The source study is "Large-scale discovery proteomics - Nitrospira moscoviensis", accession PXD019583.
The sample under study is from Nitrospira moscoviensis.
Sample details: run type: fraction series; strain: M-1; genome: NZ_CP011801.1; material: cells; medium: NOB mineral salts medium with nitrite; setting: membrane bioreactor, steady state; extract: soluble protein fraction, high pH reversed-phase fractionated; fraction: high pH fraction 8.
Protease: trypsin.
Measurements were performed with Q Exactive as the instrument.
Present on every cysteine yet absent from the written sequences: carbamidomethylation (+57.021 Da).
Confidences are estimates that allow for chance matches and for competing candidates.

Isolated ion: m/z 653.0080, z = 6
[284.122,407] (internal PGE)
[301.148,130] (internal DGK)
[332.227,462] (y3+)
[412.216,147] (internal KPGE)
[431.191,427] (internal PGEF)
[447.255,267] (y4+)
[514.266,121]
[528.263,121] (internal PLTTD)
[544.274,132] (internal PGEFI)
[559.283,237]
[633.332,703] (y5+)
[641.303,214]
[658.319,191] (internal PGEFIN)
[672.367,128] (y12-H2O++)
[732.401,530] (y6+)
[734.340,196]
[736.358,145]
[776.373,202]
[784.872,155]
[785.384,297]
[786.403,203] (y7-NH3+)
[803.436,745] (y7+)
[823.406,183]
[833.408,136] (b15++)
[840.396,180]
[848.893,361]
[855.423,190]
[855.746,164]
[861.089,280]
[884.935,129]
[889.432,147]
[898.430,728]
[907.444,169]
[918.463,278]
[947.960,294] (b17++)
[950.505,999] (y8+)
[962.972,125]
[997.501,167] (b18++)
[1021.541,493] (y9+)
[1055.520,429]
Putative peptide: VVFSRPLTTDHPEADTQVKPGEFINIAFAVWDGKK
ID confidence: highly likely
Other possibilities: -
PTMs: none; Chemical formula: C180H274N46O52; Calculated mass: 3912.0210 Da; Precursor error: -4.3 ppm; Share of listed intensity explained: 58%; Cleavages seen: 10 of 34; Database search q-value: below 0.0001; From protein: Putative nitrite oxidoreductase, membrane subunit (NITMOv2_0740, A0A0K2G877)